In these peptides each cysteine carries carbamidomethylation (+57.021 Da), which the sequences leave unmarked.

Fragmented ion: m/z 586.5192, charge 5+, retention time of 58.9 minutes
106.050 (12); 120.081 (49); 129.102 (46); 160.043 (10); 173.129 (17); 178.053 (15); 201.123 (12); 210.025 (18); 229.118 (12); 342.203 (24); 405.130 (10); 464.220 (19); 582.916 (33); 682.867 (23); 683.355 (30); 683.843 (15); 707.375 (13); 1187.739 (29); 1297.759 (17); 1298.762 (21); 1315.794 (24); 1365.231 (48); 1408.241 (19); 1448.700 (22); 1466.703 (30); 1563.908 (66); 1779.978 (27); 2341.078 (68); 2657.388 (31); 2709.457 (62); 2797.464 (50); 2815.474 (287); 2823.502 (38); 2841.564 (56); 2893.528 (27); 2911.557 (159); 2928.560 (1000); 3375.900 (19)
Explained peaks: 106.05 y1, 120.08 imm. F, 173.13 a2, 201.12 b2, 582.92 parent-H2O^5, 1187.74 y10, 1298.76 y11-NH3, 1315.79 y11, 1408.24 y23++, 1448.70 b12-H2O, 1466.70 b12, 1563.91 y13, 1779.98 y15, 2657.39 y21, 2797.46 y23-H2O, 2815.47 y23, 2823.50 b23, 2928.56 parent
Top candidate: LSAKMREWFSETFQKVKEKLKIDS, probable, 90%
PTMs: none; Chemical formula: C133H214N34O38S; Mass error: +0.6 ppm; Intensity explained: 72%; Bond coverage: 9 of 23; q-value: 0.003; Taxon: Homo sapiens; Neutral mass: 2927.560 Da; Residues whose order the peaks leave open: K4-F9, S10-E11, K15-D23

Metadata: The sample was prepared from Homo sapiens. The peptides were analyzed without enzymatic digestion. Measured on Q Exactive.